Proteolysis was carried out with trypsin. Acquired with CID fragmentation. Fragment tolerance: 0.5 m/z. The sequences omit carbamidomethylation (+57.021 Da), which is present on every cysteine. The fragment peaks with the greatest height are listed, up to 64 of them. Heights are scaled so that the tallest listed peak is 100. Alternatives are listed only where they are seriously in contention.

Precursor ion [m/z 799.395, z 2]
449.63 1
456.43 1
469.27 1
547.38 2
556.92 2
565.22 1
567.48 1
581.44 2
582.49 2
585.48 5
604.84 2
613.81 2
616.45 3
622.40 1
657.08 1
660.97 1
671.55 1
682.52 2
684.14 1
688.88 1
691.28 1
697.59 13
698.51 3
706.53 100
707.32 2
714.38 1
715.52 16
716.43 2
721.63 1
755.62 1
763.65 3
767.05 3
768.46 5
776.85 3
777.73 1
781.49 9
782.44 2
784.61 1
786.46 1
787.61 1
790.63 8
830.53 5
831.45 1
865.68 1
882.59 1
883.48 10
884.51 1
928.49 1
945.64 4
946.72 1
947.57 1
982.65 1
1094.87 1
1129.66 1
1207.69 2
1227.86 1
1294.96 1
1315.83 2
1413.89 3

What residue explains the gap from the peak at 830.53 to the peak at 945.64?
For a gap of 115.11, the match is aspartate (D), with residue mass 115.03.

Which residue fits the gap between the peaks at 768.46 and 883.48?
Here the gap is 115.02, a match for aspartate (D) with its residue mass of 115.03.

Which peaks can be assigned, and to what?
616.45 y5, 715.52 y6, 830.53 y7, 945.64 y8, 706.53 y12 2+, 768.46 b7, 883.48 b8, 1413.89 b13, 697.59 y6-H2O or y12-H2O 2+, 790.63 parent-H2O 2+, 716.43 y6 M+1, 831.45 y7 M+1, 884.51 b8 M+1, 946.72 y8 M+1

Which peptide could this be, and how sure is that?
ADVSNR[+10.0083]DDVFNAVR[+10.0083]
Confidence in the match: near certain

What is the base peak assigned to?
The peak at m/z 706.53 comes from y12 2+, that is, the last 12 residues (VSNRDDVFNAVR), charge 2+.

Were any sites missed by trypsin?
The peptide contains none.